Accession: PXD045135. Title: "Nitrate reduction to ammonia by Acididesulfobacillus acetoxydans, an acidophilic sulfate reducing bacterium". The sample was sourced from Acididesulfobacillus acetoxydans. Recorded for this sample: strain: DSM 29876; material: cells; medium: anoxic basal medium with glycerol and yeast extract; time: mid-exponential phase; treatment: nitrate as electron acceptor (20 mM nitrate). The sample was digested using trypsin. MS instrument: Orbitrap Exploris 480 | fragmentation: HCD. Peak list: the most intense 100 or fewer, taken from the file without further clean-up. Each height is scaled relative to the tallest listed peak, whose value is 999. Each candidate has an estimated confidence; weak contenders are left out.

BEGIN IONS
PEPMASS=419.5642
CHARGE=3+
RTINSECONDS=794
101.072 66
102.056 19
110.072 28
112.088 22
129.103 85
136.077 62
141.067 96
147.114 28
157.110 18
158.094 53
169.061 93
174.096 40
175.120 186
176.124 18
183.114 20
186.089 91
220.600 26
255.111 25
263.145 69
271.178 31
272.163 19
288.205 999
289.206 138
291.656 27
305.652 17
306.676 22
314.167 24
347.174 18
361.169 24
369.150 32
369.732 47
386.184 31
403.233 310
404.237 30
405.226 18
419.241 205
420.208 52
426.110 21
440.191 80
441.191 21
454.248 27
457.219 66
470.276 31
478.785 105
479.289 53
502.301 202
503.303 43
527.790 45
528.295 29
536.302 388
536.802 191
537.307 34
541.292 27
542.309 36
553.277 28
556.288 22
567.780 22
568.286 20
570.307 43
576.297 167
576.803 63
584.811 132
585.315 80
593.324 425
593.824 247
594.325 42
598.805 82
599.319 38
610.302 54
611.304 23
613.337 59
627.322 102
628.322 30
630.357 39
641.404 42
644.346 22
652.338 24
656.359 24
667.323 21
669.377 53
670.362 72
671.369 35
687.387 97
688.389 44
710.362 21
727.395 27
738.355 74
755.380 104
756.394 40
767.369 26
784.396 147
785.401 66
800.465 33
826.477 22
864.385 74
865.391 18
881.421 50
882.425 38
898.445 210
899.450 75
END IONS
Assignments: 175.120 is y1 +R, 288.205 is y2 +L, 403.233 is y3 +D, 502.301 is y4 +V, 630.357 is y5 +Q, 687.387 is y6 +G, 800.465 is y7 +I, 478.785 is y8^2 +R, 536.302 is y9^2 +D, 593.324 is y10^2 +N, 186.089 is b2 +AN, 457.219 is b4 +DR, 570.307 is b5 +I, 627.322 is b6 +G, 314.167 is b6^2, 755.380 is b7 +Q, 157.110 is y1-H2O, 271.178 is y2-NH3, 613.337 is y5-NH3, 306.676 is y5-H2O^2, 669.377 is y6-H2O, 670.362 is y6-NH3, 470.276 is y8-NH3^2, 527.790 is y9-NH3^2, 584.811 is y10-NH3^2, 169.061 is b2-NH3, 440.191 is b4-NH3, 220.600 is b4-NH3^2, 553.277 is b5-NH3, 610.302 is b6-NH3, 305.652 is b6-NH3^2, 738.355 is b7-NH3, 158.094 is a2, 542.309 is a5, 386.184 is NDR internal, 101.072 is imm Q, 112.088 is imm R-NH3, 176.124 is y1 iso1, 289.206 is y2 iso1, 404.237 is y3 iso1, 441.191 is b4-NH3 iso1, 479.289 is y8^2 iso1, 503.303 is y4 iso1, 528.295 is y9-NH3^2 iso1, 536.802 is y9^2 iso1, 537.307 is y9^2 iso2, 585.315 is y10-NH3^2 iso1, 593.824 is y10^2 iso1, 594.325 is y10^2 iso2, 611.304 is b6-NH3 iso1, 628.322 is b6 iso1, 671.369 is y6-NH3 iso1, 688.389 is y6 iso1
Possible sequences:
* ANDRIGQVDLR	99%
Formula: C51H89N19O18; Precursor mass error: +5.9 ppm; Cleavages seen: 10 of 10; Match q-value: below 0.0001; Protein: Cytochrome-c oxidase (DEACI_0711, A0A8S0WEF1); Position in protein: 136-146; Protein's organism: Acididesulfobacillus acetoxydans; Precursor neutral mass: 1255.671 Da; Order taken from the database: none